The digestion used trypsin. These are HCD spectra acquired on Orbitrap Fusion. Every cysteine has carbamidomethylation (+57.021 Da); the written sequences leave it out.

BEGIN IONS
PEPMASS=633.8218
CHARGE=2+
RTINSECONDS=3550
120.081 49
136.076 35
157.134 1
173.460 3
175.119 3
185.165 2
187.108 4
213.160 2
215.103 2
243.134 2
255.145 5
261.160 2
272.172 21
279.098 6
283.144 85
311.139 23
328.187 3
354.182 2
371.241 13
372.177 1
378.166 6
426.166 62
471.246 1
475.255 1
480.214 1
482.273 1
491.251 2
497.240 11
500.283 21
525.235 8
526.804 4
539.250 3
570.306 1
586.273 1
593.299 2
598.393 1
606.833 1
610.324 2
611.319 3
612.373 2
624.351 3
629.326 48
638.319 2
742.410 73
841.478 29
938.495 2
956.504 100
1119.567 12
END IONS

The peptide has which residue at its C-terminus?
That is arginine (R).

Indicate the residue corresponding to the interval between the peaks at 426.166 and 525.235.
The peaks are 99.069 apart, matching valine (V) with residue mass 99.068.

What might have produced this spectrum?
#1 FYDVLEEVPR (confidence 99%)

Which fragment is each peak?
imm. F: 120.081
imm. Y: 136.076
y1+: 175.119
internal-VL-CO: 185.165
internal-DV-CO: 187.108
internal-VL: 213.160
internal-DV: 215.103
internal-LE: 243.134
y2-NH3+: 255.145
y2+: 272.172
internal-YD: 279.098
a2+: 283.144
b2+: 311.139
internal-DVL: 328.187
y3+: 371.241
internal-LEE: 372.177
internal-YDV: 378.166
b3+: 426.166
internal-VLEE: 471.246
y4-H2O+: 482.273
internal-YDVL: 491.251
a4+: 497.240
y4+: 500.283
b4+: 525.235
a5+: 610.324
y5-H2O+: 611.319
y5+: 629.326
b5+: 638.319
y6+: 742.410
y7+: 841.478
y8-H2O+: 938.495
y8+: 956.504
y9+: 1119.567